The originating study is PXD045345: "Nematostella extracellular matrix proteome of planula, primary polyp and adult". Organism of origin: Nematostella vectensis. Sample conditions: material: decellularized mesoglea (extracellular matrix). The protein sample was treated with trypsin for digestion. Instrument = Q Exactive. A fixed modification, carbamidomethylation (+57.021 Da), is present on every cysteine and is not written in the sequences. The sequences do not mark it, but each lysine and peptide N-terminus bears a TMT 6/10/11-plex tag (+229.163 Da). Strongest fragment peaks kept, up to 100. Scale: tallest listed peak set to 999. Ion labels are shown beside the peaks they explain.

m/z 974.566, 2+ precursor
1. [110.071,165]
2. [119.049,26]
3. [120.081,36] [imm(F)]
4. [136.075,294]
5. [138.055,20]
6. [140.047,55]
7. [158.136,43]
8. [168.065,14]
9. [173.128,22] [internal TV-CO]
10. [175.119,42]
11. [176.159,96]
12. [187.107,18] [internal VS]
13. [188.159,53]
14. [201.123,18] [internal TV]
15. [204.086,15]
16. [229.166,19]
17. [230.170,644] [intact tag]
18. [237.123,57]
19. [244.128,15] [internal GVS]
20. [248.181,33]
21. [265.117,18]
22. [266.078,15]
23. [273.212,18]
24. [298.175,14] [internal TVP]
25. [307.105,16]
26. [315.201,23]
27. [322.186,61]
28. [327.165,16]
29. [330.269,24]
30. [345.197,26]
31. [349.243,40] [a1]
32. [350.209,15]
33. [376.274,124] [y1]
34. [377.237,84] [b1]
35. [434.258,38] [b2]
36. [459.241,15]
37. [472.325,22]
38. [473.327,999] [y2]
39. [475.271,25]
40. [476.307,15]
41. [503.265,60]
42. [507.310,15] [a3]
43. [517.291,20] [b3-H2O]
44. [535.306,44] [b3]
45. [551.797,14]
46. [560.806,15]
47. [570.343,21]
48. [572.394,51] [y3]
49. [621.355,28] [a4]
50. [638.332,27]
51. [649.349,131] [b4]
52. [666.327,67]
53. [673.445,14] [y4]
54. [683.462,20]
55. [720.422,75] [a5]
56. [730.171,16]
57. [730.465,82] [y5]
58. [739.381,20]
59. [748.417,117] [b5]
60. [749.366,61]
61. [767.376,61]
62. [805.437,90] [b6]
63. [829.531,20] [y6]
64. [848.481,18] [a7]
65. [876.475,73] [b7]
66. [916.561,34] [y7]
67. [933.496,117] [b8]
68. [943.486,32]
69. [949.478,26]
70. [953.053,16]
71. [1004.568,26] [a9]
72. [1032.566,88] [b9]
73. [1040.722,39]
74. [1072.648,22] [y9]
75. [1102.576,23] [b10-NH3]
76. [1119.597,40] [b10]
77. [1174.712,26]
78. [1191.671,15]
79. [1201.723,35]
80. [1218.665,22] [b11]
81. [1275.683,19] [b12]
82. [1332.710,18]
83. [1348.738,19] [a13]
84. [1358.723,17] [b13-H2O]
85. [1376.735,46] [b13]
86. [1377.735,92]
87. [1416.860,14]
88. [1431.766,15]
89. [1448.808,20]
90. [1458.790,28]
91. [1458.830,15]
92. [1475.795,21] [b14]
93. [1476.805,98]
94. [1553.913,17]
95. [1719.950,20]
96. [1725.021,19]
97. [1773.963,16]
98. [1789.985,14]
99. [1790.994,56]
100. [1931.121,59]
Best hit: FGTNVGAGVSVGTVPK
Probability: 0.99
PTMs: only the fixed ones
Bonds covered: 15 of 15
Protein match: Sperm-associated antigen 17 (NEMVEDRAFT_v1g220777, A7T172)
Protein positions: 1189-1204
Order not shown by the fragments: none